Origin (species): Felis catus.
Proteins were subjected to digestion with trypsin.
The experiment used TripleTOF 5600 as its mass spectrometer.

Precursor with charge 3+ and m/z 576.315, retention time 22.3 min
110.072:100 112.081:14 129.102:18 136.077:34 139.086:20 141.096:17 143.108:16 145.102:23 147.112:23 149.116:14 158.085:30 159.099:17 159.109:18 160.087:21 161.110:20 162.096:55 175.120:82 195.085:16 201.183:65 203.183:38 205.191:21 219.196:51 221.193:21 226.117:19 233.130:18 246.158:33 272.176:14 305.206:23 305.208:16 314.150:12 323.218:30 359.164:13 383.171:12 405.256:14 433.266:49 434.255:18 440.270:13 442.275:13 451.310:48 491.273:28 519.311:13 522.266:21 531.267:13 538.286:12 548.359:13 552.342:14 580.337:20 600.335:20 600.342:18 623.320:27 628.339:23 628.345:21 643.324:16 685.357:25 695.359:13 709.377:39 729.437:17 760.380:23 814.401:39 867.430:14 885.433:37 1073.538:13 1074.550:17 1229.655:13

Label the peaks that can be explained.
110.07 is H immonium, 451.31 is y1, 814.40 is b5, 885.43 is b6, 491.27 is b2, 685.36 is b4, 628.34 is b3, 434.26 is b1, 600.34 is a3, 729.44 is y3, 867.43 is b6-H2O

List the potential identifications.
(itraq8)-EGHGEAIMFK(itraq8), 99%

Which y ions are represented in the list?
y1 and y3.

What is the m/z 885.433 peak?
Assignment for m/z 885.433: b6, i.e. the first 6 residues (EGHGEA), charge 1+.

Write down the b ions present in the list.
b1, b2, b3, b4, b5 and b6.